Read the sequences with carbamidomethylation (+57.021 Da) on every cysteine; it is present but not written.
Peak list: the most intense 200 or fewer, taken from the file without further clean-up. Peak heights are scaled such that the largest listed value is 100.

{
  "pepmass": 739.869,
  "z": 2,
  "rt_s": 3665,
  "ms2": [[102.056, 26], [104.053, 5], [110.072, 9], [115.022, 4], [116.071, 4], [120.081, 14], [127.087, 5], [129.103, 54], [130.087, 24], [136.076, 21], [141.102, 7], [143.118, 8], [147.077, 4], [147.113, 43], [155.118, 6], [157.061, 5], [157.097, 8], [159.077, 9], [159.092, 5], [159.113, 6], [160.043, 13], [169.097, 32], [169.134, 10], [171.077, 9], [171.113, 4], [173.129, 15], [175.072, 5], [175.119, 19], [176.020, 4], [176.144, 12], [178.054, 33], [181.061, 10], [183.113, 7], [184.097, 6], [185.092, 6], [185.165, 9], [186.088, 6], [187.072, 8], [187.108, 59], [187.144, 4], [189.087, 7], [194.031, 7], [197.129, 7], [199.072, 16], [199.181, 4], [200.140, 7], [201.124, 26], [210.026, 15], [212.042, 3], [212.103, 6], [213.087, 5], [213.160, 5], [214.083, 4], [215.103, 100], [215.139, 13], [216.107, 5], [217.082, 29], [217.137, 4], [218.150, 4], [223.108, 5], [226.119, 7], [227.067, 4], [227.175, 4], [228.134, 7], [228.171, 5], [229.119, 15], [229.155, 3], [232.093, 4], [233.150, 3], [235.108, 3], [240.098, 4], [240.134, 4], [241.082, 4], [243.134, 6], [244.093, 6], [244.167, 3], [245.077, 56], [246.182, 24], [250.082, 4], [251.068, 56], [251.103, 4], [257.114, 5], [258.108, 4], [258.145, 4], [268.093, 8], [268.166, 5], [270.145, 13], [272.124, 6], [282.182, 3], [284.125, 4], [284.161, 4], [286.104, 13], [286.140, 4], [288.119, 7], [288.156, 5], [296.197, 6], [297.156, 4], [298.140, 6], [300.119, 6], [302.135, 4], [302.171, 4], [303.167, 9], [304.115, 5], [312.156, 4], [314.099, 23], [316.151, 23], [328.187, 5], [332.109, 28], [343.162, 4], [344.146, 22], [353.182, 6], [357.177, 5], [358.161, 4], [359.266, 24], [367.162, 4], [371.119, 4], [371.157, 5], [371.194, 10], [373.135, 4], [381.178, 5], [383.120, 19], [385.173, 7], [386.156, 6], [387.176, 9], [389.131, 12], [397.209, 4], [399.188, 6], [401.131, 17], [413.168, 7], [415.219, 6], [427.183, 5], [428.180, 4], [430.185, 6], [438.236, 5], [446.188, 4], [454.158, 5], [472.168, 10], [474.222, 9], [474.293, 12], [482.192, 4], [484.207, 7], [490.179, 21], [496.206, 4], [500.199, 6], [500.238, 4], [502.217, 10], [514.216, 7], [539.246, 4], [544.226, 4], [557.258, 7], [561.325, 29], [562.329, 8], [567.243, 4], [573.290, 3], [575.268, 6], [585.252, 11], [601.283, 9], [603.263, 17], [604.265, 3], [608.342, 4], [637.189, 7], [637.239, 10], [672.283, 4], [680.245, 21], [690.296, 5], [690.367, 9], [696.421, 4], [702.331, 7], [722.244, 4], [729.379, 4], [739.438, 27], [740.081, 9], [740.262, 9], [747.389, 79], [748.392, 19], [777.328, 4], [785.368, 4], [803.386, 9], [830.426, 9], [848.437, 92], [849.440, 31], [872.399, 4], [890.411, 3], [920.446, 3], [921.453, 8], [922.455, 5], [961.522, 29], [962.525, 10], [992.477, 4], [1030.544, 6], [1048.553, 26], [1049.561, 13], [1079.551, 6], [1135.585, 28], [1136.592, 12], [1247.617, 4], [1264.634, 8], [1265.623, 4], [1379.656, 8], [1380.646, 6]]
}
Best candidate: VDESSLTGESDLVK - secure
Modified residues: none | Calculated monoisotopic mass: 1477.7148 Da | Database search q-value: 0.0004 | Neutral mass: 1477.723 Da | Order not fixed by the main ion series: none
Assignments: b2 = 215.103, y8 = 848.437, y7 = 747.389, a2 = 187.108, y1-H2O = 129.103, y1 = 147.113, y8 isotope = 849.440, y9 = 961.522, y5 = 561.325, internal DES = 332.109, y11 = 1135.585, y10 = 1048.553, imm(E) = 102.056, y3 = 359.266, y2 = 246.182, y1-NH3 = 130.087, a3 = 316.151, internal DES-H2O = 314.099, b3 = 344.146, y7 isotope = 748.392, internal SSL-H2O = 270.145, y10 isotope = 1049.561, internal ESS-H2O = 286.104, y4 = 474.293, internal GESD = 389.131, y11 isotope = 1136.592, y9 isotope = 962.525, y6 = 690.367, y8-H2O = 830.426, y12 = 1264.634, y5 isotope = 562.329, y13 = 1379.656, internal TGE = 288.119, b4-H2O = 413.168, y10-H2O = 1030.544, b5-H2O = 500.199, internal SDLV = 415.219, internal ESS = 304.115, y2-H2O = 228.171, internal DLV = 328.187, internal SSL = 288.156, b2 isotope = 216.107, internal SLT = 302.171, y7-H2O = 729.379, internal SLT-H2O = 284.161, y2-NH3 = 229.155

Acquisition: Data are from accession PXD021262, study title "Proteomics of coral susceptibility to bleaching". Experimental condition: organism: Montipora capitata; material: coral tissue and skeletal matrix. Peptides were produced with trypsin as the protease. The instrument was Q Exactive, and the fragmentation method was HCD.